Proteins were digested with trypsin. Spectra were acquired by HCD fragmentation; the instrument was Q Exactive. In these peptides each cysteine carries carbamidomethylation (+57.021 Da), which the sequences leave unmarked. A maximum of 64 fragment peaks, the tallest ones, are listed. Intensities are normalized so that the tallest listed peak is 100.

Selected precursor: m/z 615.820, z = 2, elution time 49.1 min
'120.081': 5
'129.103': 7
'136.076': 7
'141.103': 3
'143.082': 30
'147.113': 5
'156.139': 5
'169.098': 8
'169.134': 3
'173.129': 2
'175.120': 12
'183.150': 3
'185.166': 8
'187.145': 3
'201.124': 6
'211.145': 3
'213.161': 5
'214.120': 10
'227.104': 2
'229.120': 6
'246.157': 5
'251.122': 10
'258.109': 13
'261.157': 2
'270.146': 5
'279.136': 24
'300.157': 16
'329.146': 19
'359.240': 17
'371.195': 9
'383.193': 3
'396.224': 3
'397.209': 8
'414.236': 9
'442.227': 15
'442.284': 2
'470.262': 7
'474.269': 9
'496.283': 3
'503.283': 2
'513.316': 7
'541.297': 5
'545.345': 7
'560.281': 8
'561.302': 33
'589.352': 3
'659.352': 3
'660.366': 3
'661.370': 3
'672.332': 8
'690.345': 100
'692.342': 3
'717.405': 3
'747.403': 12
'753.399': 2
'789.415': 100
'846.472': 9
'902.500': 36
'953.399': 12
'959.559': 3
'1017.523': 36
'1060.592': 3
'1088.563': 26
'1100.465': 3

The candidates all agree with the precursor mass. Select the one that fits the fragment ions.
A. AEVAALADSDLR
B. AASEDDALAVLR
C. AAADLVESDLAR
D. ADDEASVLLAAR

Option C. Count the b and y ions that match: 5 for A, 3 for B, 15 for C and 2 for D.

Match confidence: near certain, 99%
Fragment assignments: [(175.120, "y1"), (246.157, "y2"), (359.240, "y3"), (474.269, "y4"), (561.302, "y5"), (690.345, "y6"), (789.415, "y7"), (902.500, "y8"), (1017.523, "y9"), (1088.563, "y10"), (143.082, "b2"), (214.120, "b3"), (329.146, "b4"), (442.227, "b5"), (541.297, "b6"), (672.332, "y6-H2O"), (414.236, "a5"), (185.166, "internal LV-CO"), (201.124, "internal DL-CO"), (213.161, "internal LV"), (229.120, "internal DL"), (258.109, "internal AAD"), (300.157, "internal ADL"), (371.195, "internal AADL")]